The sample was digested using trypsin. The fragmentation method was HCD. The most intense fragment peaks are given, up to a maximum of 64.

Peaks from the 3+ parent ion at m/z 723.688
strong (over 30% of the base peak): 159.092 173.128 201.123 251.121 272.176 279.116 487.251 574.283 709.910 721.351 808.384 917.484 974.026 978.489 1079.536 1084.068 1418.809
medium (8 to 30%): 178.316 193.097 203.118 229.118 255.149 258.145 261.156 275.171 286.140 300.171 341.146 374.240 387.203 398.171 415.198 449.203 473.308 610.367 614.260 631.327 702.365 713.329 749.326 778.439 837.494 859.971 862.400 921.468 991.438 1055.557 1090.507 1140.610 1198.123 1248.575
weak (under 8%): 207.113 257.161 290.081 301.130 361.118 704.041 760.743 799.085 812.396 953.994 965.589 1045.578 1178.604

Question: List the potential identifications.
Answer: FMVGPVAC(cam)EVTGISFSPDQK (0.85)

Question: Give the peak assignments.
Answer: 275.171: y2; 487.251: y4; 574.283: y5; 721.351: y6; 808.384: y7; 921.468: y8; 978.489: y9; 1079.536: y10; 1178.604: y11; 279.116: b2; 631.327: b6; 702.365: b7; 862.400: b8; 991.438: b9; 1090.507: b10; 1248.575: b12; 257.161: y2-H2O; 258.145: y2-NH3; 251.121: a2; 341.146: int. PDQ; 361.118: int. AC(cam)E

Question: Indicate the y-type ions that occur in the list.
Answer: y2, y4, y5, y6, y7, y8, y9, y10 and y11.